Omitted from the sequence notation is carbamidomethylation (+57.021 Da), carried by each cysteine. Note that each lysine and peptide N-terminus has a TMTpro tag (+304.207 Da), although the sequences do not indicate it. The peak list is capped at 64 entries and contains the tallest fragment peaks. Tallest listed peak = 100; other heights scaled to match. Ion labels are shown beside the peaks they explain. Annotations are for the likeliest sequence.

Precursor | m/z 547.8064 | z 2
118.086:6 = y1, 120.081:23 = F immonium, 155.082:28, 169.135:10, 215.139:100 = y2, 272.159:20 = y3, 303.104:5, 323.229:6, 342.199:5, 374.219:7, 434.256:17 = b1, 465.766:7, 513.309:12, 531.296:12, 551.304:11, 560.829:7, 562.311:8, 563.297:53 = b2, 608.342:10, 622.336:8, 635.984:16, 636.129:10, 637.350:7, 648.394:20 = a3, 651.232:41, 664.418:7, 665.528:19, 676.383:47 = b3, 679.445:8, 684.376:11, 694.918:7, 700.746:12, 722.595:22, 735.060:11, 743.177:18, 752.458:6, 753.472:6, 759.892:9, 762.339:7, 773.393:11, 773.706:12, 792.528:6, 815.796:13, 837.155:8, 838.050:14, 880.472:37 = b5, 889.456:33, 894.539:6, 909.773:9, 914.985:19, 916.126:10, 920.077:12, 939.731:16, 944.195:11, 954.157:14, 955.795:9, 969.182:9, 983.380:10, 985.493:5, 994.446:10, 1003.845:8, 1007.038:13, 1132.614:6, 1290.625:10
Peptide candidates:
#1 EEIFGPV: 95%
Mods: only the fixed ones; Calculated mass: 1093.5980 Da; Mass error: +0.2 ppm; Matched intensity: 34%; Bond coverage: 6 of 6; Precursor neutral mass: 1093.598 Da; Peptide ends: one end was not made by the enzyme

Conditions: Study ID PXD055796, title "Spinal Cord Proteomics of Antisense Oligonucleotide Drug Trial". The sample was obtained from Homo sapiens. Recorded for this sample: run type: fraction series; material: spinal cord tissue; extract: high-pH reversed-phase peptide fraction; fraction: 55. Digested with trypsin. Instrument = Orbitrap Astral; fragmentation = HCD.